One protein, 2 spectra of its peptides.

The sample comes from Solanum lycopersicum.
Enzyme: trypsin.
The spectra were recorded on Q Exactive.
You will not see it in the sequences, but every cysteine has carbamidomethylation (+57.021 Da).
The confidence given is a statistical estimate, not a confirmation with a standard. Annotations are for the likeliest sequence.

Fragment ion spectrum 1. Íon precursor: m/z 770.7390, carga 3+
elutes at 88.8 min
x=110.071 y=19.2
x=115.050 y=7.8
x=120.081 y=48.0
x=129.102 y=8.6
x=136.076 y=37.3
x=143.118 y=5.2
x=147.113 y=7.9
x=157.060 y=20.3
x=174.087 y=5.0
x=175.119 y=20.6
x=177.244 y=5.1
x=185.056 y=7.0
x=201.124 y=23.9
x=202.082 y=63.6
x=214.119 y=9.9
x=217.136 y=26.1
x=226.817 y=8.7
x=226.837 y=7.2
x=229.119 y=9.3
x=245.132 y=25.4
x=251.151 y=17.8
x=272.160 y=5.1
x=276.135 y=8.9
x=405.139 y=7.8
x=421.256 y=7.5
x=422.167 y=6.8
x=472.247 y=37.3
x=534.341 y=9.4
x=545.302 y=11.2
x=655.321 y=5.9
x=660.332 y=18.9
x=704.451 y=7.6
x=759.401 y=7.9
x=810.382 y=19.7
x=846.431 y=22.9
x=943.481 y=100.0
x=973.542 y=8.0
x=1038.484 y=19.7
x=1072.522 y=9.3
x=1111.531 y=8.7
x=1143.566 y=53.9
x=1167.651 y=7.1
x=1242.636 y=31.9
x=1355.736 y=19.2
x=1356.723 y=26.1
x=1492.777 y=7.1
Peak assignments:
mz,ion
175.119,y1 +R
545.302,y4 +EQI
660.332,y5 +D
759.401,y6 +V
846.431,y7 +S
943.481,y8 +P
472.247,y8 2+
1072.522,y9 +E
1143.566,y10 +A
1242.636,y11 +V
1492.777,y13 +HL
973.542,y18 2+
202.082,b2 +SN
422.167,b4 +YG
1167.651,b11
185.056,b2-NH3
405.139,b4-NH3
174.087,a2
251.151,internal-LH
421.256,internal-AVLH
110.071,imm H
136.076,imm Y
What it could be:
#1 SNYGLAVLHLVAEPSVDEQIR [99%]

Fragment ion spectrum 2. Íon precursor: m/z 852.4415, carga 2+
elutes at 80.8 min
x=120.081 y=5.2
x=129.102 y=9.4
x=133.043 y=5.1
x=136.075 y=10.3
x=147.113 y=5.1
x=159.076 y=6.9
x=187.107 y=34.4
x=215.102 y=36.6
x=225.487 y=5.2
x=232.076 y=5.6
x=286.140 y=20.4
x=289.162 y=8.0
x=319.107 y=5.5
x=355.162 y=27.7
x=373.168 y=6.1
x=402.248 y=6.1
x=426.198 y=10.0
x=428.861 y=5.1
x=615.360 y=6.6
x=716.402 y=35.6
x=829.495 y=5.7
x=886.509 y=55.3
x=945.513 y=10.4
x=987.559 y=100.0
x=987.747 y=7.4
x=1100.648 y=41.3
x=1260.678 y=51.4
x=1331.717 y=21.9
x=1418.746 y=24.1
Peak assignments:
mz,ion
289.162,y2 +NR
402.248,y3 +L
615.360,y5 +NV
716.402,y6 +T
829.495,y7 +L
886.509,y8 +G
987.559,y9 +T
1100.648,y10 +I
1260.678,y11 +C
1331.717,y12 +A
1418.746,y13 +S
215.102,b2 +DV
286.140,b3 +A
373.168,b4 +S
355.162,b4-H2O
426.198,b5-H2O
187.107,a2
159.076,internal-AS
232.076,internal-AC
319.107,internal-SAC
133.043,imm C(cam)
What it could be:
#1 DVASACITGLTNVLNR [99%]

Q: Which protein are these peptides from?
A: Importin N-terminal domain-containing protein (A0A3Q7ELJ8).

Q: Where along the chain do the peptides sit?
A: SNYGLAVLHLVAEPSVDEQIR (120-140), DVASACITGLTNVLNR (679-694).

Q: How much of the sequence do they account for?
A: Coverage by residue: 37 of 1135 (3%).